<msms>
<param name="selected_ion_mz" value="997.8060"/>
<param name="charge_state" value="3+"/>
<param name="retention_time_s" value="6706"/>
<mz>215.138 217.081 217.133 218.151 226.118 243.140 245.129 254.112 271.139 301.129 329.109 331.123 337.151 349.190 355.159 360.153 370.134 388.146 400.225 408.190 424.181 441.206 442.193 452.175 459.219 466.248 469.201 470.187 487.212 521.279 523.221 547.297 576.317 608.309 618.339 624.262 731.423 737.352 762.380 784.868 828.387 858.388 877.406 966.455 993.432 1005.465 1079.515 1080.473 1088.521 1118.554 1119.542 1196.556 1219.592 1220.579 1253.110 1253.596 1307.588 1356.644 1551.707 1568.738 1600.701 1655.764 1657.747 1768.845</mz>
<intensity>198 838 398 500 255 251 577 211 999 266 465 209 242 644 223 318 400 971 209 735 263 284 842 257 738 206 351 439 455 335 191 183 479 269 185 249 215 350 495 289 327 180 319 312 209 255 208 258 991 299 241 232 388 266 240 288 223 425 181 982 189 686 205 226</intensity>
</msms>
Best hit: SENGVITDPFYLSPDHTLQDADNLMAK [99%]
Chemical formula: C130H199N33O46S; Calculated mass: 2990.3968 Da; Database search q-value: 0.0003
Ion assignments: 218.151 is y2, 349.190 is y3, 576.317 is y5, 762.380 is y7, 877.406 is y8, 1005.465 is y9, 1118.554 is y10, 1219.592 is y11, 1356.644 is y12, 1568.738 is y14, 784.868 is y14++, 1655.764 is y15, 828.387 is y15++, 1768.845 is y16, 966.455 is y17++, 1088.521 is y19++, 1196.556 is y21++, 1253.110 is y22++, 217.081 is b2, 331.123 is b3, 388.146 is b4, 487.212 is b5, 1551.707 is y14-NH3, 1079.515 is y19-H2O++, 370.134 is b4-H2O, 469.201 is b5-H2O, 470.187 is b5-NH3, 360.153 is a4, 459.219 is a5, 215.138 is internal IT, 217.133 is internal PF-CO, 245.129 is internal PF, 271.139 is internal NGV, 408.190 is internal PFY, 523.221 is internal DPFY, 608.309 is internal PFYLS

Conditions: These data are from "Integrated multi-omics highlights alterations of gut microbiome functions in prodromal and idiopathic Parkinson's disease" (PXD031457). Recorded for this sample: organism: human gut metagenome; material: feces. Proteins were digested with trypsin. The experiment used Q Exactive HF as its mass spectrometer.